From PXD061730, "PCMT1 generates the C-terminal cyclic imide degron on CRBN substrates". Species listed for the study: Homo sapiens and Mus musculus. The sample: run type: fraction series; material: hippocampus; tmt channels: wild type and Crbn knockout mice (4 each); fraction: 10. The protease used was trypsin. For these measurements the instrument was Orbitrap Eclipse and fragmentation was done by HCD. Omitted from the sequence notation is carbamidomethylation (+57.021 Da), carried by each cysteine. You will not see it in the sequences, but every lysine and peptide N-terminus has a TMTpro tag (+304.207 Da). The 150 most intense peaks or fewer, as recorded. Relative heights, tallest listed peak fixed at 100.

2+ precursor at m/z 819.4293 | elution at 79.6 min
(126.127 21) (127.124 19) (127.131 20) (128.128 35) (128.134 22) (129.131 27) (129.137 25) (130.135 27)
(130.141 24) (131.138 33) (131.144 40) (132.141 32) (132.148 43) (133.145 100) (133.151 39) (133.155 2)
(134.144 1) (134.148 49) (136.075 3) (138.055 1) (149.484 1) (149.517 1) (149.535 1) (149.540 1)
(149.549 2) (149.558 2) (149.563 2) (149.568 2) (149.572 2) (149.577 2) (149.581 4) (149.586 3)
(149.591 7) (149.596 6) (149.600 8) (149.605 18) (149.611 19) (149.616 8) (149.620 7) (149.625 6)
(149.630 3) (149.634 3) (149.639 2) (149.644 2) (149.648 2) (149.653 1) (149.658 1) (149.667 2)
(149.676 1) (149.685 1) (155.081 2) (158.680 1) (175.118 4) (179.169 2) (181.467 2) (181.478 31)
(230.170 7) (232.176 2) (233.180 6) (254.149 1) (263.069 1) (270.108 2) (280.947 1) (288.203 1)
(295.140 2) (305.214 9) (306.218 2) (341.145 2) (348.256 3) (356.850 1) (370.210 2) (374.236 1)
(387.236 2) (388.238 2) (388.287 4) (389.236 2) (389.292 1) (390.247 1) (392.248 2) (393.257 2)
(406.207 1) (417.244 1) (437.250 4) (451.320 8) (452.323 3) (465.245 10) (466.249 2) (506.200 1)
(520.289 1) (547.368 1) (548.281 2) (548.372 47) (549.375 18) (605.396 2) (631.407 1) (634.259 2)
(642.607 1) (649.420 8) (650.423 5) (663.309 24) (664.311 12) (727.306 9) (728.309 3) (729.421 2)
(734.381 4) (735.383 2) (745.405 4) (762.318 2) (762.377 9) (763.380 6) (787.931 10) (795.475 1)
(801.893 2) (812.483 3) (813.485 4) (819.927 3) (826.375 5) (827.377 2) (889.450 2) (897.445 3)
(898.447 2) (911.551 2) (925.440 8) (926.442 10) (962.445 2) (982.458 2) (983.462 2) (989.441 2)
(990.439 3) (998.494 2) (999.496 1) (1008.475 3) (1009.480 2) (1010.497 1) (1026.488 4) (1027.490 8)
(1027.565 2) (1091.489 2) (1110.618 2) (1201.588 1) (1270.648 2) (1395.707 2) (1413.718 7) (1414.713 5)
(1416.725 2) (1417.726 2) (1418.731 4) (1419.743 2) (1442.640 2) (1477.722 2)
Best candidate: CM(ox)DVYTPK (secure)
Molecular formula: C59[13C]14H118N12[15N]4O21S2
Calculated monoisotopic mass: 1636.8450 Da
Mass error: -0.6 ppm
Explained intensity: 69%
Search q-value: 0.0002
Measured neutral mass: 1636.844 Da
Order not fixed by the main ion series: M2-D3
Explained peaks: 126.127 (reporter) | 127.124 (reporter) | 127.131 (reporter) | 128.128 (reporter) | 128.134 (reporter) | 129.131 (reporter) | 129.137 (reporter) | 130.135 (reporter) | 130.141 (reporter) | 131.138 (reporter) | 131.144 (reporter) | 132.141 (reporter) | 132.148 (reporter) | 133.145 (reporter) | 133.151 (reporter) | 133.155 (reporter) | 134.144 (reporter) | 134.148 (reporter) | 136.075 (Imm-Y) | 305.214 (tag ion) | 306.218 (tag ion isotope) | 437.250 (a1) | 451.320 (y1) | 452.323 (y1 isotope) | 465.245 (b1) | 466.249 (b1 isotope) | 548.281 (b2-CH4SO) | 548.372 (y2) | 549.375 (y2 isotope) | 631.407 (y3-H2O) | 649.420 (y3) | 650.423 (y3 isotope) | 663.309 (b3-CH4SO) | 664.311 (b3-CH4SO isotope) | 727.306 (b3) | 728.309 (b3 isotope) | 762.377 (b4-CH4SO) | 763.380 (b4-CH4SO isotope) | 812.483 (y4) | 826.375 (b4) | 827.377 (b4 isotope) | 911.551 (y5) | 925.440 (b5-CH4SO) | 989.441 (b5) | 1026.488 (b6-CH4SO)